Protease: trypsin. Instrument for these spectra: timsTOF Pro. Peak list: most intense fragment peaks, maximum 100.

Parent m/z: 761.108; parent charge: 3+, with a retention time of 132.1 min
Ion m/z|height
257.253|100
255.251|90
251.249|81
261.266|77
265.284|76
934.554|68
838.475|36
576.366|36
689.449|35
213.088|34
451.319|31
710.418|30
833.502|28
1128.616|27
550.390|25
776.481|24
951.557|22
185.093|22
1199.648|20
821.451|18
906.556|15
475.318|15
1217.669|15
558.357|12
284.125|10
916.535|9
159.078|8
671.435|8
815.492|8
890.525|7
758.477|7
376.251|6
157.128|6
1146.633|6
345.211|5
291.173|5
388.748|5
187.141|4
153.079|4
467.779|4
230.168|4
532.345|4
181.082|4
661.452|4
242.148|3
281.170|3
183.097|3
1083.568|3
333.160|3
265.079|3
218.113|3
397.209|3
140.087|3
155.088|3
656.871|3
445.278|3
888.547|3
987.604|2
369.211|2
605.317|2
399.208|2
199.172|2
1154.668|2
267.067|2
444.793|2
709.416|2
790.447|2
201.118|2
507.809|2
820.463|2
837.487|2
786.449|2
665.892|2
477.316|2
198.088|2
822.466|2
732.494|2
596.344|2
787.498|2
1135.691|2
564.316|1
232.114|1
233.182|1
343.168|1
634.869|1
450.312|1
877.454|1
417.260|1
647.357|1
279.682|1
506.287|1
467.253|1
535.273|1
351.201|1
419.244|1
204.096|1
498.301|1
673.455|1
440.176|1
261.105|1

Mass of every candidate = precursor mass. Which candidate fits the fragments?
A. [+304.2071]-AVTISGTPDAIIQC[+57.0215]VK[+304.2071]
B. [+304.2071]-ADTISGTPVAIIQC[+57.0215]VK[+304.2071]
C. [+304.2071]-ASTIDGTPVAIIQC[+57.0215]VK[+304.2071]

[+304.2071]-AVTISGTPDAIIQC[+57.0215]VK[+304.2071] (A).

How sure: almost certain, 99%
Peak labels:
b7	934.554
y4	838.475
b3	576.366
b4	689.449
int PD	213.088
y1	451.319
y3	710.418
b6	833.502
b9-18	1128.616
y2	550.390
b5	776.481
y5	951.557
int PD-28	185.093
b10-18	1199.648
y4-17	821.451
a7	906.556
b2	475.318
b10	1217.669
b3-18	558.357
int PDA	284.125
b7-18	916.535
int GT	159.078
b4-18	671.435
b6-18	815.492
b5-18	758.477
b1	376.251
b9	1146.633
a4	661.452
int IQ	242.148
int PDAI	397.209
y4-18	820.463
y7	1135.691